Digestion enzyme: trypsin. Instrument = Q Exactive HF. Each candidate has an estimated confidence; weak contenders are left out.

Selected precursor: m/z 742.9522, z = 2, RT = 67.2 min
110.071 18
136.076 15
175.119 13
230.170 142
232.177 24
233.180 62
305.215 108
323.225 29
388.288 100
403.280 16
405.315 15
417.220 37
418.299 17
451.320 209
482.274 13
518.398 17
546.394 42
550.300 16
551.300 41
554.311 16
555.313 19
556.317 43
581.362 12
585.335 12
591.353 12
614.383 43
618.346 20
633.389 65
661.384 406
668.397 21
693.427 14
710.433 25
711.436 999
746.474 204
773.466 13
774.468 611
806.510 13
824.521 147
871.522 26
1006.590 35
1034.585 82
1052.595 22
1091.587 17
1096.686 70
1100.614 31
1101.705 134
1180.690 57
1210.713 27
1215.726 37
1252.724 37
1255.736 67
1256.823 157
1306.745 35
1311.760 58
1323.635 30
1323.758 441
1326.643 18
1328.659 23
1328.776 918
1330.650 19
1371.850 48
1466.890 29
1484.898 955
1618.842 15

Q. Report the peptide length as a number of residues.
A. The peptide is 7 residues long.

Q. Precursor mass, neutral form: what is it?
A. Mass (neutral) 1483.890 Da, computed as (m/z − 1.00728) × 2.

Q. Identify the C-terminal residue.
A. K (lysine).

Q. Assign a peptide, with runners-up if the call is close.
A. [Acetyl]-ADK[TMTpro]LPYK[TMTpro] (firm)

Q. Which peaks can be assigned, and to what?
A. 451.320 y1+ +K[TMTpro], 614.383 y2+ +Y, 711.436 y3+ +P, 824.521 y4+ +L, 1256.823 y5+ +K[TMTpro], 1371.850 y6+ +D, 661.384 b3+ +[Acetyl]-ADK[TMTpro], 774.468 b4+ +L, 871.522 b5+ +P, 1034.585 b6+ +Y, 693.427 y3-H2O+, 806.510 y4-H2O+, 633.389 a3+, 746.474 a4+, 1006.590 a6+, 1484.898 parent+, 518.398 int(K[TMTpro]L-CO), 546.394 int(K[TMTpro]L), 136.076 immonium Y, 305.215 intact tag

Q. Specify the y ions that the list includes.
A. y1, y2, y3, y4, y5 and y6.

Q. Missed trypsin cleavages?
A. Cleavage was missed after K3, for a total of 1.

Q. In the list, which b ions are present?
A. b3, b4, b5 and b6.